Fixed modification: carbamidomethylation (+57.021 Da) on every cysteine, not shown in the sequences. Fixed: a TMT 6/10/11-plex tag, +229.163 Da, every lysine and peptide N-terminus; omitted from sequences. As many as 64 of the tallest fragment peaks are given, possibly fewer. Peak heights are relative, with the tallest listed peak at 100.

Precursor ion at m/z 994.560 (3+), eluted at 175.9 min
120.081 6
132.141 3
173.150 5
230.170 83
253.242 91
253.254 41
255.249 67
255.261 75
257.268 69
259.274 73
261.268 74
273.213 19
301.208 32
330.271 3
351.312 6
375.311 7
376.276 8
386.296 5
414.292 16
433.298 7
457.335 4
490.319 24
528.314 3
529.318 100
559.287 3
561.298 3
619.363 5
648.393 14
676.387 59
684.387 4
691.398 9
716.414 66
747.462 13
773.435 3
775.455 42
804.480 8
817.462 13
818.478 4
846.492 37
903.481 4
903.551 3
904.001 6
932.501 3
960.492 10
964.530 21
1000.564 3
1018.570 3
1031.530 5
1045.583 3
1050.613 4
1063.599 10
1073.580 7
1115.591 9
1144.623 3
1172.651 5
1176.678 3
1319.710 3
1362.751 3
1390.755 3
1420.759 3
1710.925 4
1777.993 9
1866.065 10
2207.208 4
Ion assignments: 529.318: b3 | 230.170: cleaved tag | 716.414: y5 | 676.387: b4 | 775.455: b5 | 846.492: b6 | 301.208: b1 | 490.319: y3 | 964.530: y7 | 273.213: a1 | 414.292: b2 | 648.393: a4 | 817.462: y6 | 747.462: a5 | 1063.599: y8 | 1115.591: b9 | 691.398: int(GKFE) | 376.276: y1 | 433.298: y2 | 120.081: imm F | 619.363: y4 | 386.296: a2 | 684.387: int(PGN[+0.9840]GK) | 2207.208: y17 | 1045.583: y8-H2O | 1000.564: b8 | 1176.678: y9
Suggested sequence: ALDFVAPGN[+0.9840]GKFELVFTPEGGK
Estimated probability: 0.98
PTMs: deamidation on N9; Molecular formula: C131[13C]12H220N27[15N]3O38; Neutral mass: 2980.658 Da; Residues the ladder does not order: P7-G8, G10-E13

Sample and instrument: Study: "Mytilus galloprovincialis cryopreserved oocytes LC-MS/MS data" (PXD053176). Biological source: Mytilus galloprovincialis. Conditions of this sample: material: oocytes; multiplexed conditions: seawater control, DMSO 1.5 M, ethylene glycol 1.5 M, each cryoprotectant with flash freezing or monitored slow freezing; fraction: 6. Digested with trypsin. Instrument = LTQ Orbitrap Elite.